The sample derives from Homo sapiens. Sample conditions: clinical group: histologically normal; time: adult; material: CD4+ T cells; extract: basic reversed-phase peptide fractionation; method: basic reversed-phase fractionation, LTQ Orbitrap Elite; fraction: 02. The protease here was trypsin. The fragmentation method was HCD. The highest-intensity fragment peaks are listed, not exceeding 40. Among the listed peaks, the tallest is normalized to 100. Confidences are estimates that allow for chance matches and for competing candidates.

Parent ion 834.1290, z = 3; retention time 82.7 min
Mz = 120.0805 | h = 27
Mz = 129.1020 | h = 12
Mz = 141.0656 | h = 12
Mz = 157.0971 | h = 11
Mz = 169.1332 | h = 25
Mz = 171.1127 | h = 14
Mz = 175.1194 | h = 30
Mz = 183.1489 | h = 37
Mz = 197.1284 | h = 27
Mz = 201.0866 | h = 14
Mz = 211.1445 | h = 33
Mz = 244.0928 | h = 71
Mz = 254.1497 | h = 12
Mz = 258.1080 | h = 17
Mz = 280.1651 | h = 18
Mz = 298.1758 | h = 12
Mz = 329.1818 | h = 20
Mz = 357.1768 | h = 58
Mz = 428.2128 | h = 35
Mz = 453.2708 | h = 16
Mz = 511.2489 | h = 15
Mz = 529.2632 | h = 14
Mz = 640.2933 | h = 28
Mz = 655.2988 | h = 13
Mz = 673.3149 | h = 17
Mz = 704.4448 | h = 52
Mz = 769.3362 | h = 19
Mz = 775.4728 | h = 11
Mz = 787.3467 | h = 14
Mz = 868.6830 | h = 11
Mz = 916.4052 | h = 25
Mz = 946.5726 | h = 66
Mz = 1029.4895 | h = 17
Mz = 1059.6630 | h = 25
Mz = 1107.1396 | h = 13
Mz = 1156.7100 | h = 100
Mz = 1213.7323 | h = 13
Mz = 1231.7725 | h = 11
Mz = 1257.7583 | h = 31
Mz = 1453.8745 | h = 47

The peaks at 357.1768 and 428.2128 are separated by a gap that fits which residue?
The observed gap, 71.0360, agrees with the residue mass of alanine (A), 71.0371.

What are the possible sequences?
#1 (carb)-AELATEEFLPVTPILEGFVILR (prob. 99%)

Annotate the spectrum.
1156.7100 [y10], 244.0928 [b2], 946.5726 [y8], 357.1768 [b3], 704.4448 [y6], 1453.8745 [y13], 183.1489 [int(LP-CO)], 428.2128 [b4], 211.1445 [int(LP)], 1257.7583 [y11], 175.1194 [y1], 640.2933 [b6-H2O], 197.1284 [int(PV)], 120.0805 [F immonium], 169.1332 [int(PV-CO)], 916.4052 [b8-H2O], 1059.6630 [y9], 329.1818 [a3], 769.3362 [b7-H2O], 280.1651 [int(PVT-H2O)], 1029.4895 [b9-H2O], 453.2708 [int(PILE)], 511.2489 [b5-H2O], 787.3467 [b7], 529.2632 [b5], 298.1758 [int(PVT)], 775.4728 [y14-NH3(2+)]

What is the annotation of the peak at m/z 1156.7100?
It is y10 at m/z 1156.7100: the last 10 residues (PILEGFVILR), charge 1+.

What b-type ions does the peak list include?
b2, b3, b4, b5 and b7.

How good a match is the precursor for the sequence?
From the calculated m/z, 834.1281, an error of +1.1 ppm follows.

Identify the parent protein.
26S proteasome non-ATPase regulatory subunit 2 (PSMD2, Q13200), residues 880 to 901.